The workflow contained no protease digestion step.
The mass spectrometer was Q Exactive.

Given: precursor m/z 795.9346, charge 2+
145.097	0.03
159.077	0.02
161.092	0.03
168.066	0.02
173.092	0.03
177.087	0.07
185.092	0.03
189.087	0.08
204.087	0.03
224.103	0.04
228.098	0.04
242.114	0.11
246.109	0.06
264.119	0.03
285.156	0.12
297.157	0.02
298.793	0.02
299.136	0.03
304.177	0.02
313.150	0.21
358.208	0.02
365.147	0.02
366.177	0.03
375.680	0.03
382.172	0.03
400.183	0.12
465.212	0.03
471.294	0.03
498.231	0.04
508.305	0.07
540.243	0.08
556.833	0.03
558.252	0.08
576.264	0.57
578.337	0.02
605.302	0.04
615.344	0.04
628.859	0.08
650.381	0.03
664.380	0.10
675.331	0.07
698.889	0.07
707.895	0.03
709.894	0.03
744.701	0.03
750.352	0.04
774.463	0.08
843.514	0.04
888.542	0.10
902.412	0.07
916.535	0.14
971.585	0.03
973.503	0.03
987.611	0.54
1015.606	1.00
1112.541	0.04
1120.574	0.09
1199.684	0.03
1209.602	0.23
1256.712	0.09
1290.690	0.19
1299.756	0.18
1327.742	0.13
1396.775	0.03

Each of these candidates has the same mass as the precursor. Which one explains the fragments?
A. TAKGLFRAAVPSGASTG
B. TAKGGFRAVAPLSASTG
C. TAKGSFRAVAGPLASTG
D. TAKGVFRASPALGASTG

Pick A, TAKGLFRAAVPSGASTG. Count the b and y ions that match: 22 for A, 11 for B, 11 for C and 12 for D.

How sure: 0.99
Fragment assignments: 1015.606 [b10]; 576.264 [y7]; 987.611 [a10]; 313.150 [PSGA internal]; 1290.690 [y14]; 1299.756 [a14]; 916.535 [b9]; 1327.742 [b14]; 400.183 [PSGAS internal]; 242.114 [PSG internal]; 664.380 [b14++]; 888.542 [a9]; 1256.712 [b13]; 1120.574 [y12]; 558.252 [y7-H2O]; 628.859 [b13++]; 774.463 [b7]; 189.087 [ST internal]; 675.331 [y8]; 698.889 [b15-H2O++]; 508.305 [b10++]; 177.087 [y2]; 246.109 [y3-H2O]; 224.103 [PSG-H2O internal]; 556.833 [b11++]; 1396.775 [b15-H2O]; 1199.684 [b12]; 161.092 [ST-CO internal]; 707.895 [b15++]; 264.119 [y3]; 185.092 [PS internal]; 145.097 [a2]; 973.503 [y11]; 173.092 [b2]; 709.894 [y15++]; 471.294 [b5]; 358.208 [b4]; 159.077 [y2-H2O]; 304.177 [FR internal]